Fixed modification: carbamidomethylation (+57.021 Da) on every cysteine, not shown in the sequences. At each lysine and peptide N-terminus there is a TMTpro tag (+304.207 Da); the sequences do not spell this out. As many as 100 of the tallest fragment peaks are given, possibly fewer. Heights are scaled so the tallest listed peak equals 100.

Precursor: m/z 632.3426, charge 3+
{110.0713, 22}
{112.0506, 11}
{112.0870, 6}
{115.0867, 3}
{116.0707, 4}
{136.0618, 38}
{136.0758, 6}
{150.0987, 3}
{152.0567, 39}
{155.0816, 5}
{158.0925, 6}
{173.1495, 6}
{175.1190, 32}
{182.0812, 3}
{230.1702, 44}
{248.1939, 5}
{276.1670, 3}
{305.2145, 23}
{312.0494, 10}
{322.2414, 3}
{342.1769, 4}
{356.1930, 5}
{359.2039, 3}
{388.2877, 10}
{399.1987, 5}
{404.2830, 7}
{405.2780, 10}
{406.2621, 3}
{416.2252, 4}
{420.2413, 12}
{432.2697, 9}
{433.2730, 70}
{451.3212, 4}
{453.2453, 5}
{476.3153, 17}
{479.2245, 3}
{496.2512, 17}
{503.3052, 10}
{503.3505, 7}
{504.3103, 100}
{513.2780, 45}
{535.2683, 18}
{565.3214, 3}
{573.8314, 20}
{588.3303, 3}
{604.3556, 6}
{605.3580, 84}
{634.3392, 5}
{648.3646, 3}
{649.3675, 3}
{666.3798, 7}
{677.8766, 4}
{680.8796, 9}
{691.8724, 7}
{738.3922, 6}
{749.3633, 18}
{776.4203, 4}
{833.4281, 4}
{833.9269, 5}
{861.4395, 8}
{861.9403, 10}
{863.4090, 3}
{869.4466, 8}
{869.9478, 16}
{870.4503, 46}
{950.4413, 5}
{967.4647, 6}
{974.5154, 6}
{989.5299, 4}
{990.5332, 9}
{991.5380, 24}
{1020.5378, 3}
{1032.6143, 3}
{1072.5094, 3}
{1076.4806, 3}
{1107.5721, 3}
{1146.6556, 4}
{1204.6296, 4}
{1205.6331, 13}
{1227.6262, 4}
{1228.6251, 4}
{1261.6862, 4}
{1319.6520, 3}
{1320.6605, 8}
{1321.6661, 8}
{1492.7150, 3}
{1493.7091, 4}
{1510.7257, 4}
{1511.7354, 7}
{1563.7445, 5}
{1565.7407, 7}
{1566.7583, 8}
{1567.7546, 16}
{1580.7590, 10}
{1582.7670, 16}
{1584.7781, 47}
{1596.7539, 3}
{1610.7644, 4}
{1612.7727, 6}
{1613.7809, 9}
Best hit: DDVDNSKPGPSR
Match confidence: confident
Molecular formula: C67[13C]14H133N19[15N]4O28; Precursor error: +1.0 ppm; Bonds covered: 10 of 11; Protein: Golgi-specific brefeldin A-resistance guanine nucleotide exchange factor 1 (GBF1, Q92538); Protein positions: 1353-1364; Taxon: Homo sapiens; Residues whose order the peaks leave open: P10-S11
Annotated peaks: 112.0870 = imm. R-NH3, 158.0925 = y1-NH3, 175.1190 = y1, 305.2145 = whole tag, 342.1769 = y3-NH3, 359.2039 = y3, 399.1987 = y4-NH3, 416.2252 = y4, 420.2413 = b1, 496.2512 = y5-NH3, 513.2780 = y5, 535.2683 = b2, 565.3214 = y8-NH3 2+, 573.8314 = y8 2+, 634.3392 = b3, 680.8796 = y10 2+, 691.8724 = b7 2+, 738.3922 = y11 2+, 749.3633 = b4, 863.4090 = b5, 950.4413 = b6, 1032.6143 = y7, 1146.6556 = y8, 1261.6862 = y9

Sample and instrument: Organism of origin: Homo sapiens. Enzymatic digestion was performed using trypsin. The peptide ions were fragmented by HCD; the mass spectrometer was Orbitrap Exploris 480.